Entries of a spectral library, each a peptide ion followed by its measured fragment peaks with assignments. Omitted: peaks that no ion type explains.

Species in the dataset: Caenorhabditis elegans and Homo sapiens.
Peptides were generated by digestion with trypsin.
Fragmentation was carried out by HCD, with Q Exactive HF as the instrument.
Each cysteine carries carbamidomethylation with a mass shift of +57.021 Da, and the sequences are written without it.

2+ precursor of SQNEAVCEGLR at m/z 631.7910
(101.0709; 159) [imm(Q)] (175.1184; 628) [y1+]
(198.0865; 172) [b2-H2O+] (199.0706; 319) [b2-NH3+]
(216.0975; 999) [b2+] (297.1182; 165) [int NEA-H2O]
(315.1276; 254) [int NEA] (345.2228; 282) [y3+]
(634.3009; 749) [y5+] (733.3644; 485) [y6+]
(804.4025; 946) [y7+] (933.4351; 211) [y8+]
(1047.4854; 709) [y9+]
ID confidence: 99%

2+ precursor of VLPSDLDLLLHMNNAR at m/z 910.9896
(167.0820; 70) [int PS-H2O] (175.1187; 178) [y1+]
(185.0917; 140) [int PS] (185.1642; 415) [a2+]
(213.1591; 143) [b2+] (246.1555; 98) [y2+]
(282.1074; 107) [int PSD-H2O] (300.1184; 653) [int PSD]
(474.2394; 198) [y4+] (605.2787; 409) [y5+]
(641.3074; 142) [int PSDLDL] (725.3195; 94) [y6-NH3+]
(742.3377; 999) [y6+] (796.3947; 118) [y14-NH3++]
(804.9102; 533) [y14++] (855.4242; 854) [y7+]
(968.5101; 484) [y8+] (1081.5868; 421) [y9+]
(1196.6146; 325) [y10+] (1309.6967; 134) [y11+]
(1424.7220; 99) [y12+] (1511.7471; 119) [y13+]
(1608.8158; 312) [y14+]
ID confidence: 99%

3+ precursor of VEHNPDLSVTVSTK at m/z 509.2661
(110.0711; 651) [imm(H)] (129.1019; 761) [y1-H2O+]
(130.0862; 384) [y1-NH3+] (147.1125; 799) [y1+]
(159.1126; 412) [int SV-CO] (169.0967; 212) [int SV-H2O]
(187.1069; 147) [int SV] (201.1229; 640) [a2+]
(213.0852; 160) [int PD] (230.1497; 176) [y2-H2O+]
(248.1604; 714) [y2+] (252.1087; 356) [int HN]
(335.1911; 999) [y3+] (366.1765; 249) [b3+]
(381.1502; 154) [int EHN] (434.2588; 280) [y4+]
(464.1873; 111) [int HNPD] (480.2195; 608) [b4+]
(535.3072; 885) [y5+] (634.3828; 339) [y6+]
(692.2950; 338) [b6+] (721.4103; 355) [y7+]
(874.4043; 155) [b8-H2O+]
ID confidence: 99%

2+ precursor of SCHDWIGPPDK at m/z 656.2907
(110.0711; 988) [imm(H)] (129.1020; 999) [y1-H2O+]
(130.0863; 273) [y1-NH3+] (147.1125; 538) [y1+]
(262.1430; 120) [y2+] (359.1919; 299) [y3+]
(456.2443; 637) [y4+] (500.1547; 391) [b4+]
(513.2676; 780) [y5+] (626.3568; 129) [y6+]
(658.2366; 156) [a5+] (686.2363; 269) [b5+]
(812.4324; 226) [y7+] (927.4538; 235) [y8+]
(1064.5131; 138) [y9+]
ID confidence: 99%